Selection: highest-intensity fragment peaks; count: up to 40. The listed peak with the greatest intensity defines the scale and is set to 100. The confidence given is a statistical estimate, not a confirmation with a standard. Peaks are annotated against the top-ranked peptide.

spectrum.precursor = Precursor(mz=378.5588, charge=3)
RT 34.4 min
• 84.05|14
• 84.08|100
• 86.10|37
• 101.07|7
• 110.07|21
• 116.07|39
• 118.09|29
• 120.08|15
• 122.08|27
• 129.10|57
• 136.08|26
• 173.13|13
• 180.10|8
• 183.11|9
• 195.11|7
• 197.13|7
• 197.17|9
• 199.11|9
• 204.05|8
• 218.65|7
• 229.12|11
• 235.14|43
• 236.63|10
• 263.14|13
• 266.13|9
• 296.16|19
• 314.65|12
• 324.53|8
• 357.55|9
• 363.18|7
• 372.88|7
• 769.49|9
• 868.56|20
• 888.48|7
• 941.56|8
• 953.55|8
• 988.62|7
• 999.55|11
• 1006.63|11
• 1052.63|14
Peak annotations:
118.09  y1 +V
195.11  b3(2+) +KLM(+15.99)
229.12  y2-H2O
941.56  y8-CH4SO
999.55  b8-NH3
372.88  p-NH3(3+)
84.05  E-H2O immonium
84.08  K-NH3 immonium
86.10  L/I immonium
Possible sequences:
#1 KLM(+15.99)KEKLEV, 90%
Mods: oxidation on M3; Theoretical neutral mass: 1132.6526 Da; Bond coverage: 2 of 8; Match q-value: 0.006; Protein: A-kinase anchor protein 9 (AKAP9, Q99996); Measured neutral mass: 1132.655 Da; Stretches of unproven order: K1-M3, K4-E8

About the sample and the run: The sample was obtained from Homo sapiens. Protease: none. Instrument = orbitrap.